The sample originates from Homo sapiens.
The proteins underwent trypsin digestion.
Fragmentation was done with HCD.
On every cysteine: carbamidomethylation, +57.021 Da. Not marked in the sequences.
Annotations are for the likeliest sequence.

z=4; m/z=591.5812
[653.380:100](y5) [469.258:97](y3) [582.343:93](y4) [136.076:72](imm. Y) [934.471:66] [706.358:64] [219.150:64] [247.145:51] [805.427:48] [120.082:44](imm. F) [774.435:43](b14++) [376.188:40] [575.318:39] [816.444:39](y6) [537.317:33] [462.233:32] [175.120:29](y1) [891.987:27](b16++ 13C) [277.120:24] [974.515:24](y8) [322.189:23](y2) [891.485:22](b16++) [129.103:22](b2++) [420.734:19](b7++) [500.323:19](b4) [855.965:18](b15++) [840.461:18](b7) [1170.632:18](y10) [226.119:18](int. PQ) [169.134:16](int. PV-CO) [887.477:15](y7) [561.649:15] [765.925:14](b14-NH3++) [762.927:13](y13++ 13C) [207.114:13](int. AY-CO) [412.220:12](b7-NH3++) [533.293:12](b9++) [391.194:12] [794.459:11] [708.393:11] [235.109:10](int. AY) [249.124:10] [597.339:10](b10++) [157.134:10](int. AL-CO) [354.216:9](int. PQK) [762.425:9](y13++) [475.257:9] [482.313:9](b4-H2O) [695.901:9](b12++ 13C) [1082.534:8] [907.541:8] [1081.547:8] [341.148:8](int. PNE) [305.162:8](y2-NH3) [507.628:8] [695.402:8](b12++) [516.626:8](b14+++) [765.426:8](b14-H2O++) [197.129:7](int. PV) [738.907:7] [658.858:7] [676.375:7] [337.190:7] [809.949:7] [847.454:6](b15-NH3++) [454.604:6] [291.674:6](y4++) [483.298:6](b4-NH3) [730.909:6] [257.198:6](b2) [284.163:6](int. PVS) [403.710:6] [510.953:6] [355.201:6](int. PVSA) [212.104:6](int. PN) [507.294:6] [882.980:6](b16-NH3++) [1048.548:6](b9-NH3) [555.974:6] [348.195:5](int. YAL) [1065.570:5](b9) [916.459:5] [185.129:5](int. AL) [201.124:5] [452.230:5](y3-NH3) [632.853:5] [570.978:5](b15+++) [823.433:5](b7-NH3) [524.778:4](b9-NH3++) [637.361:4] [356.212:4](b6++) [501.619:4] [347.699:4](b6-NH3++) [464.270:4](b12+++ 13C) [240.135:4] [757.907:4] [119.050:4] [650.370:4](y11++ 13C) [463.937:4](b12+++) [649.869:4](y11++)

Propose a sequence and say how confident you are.
KKKDPNEPQKPVSAYALFFR (99%)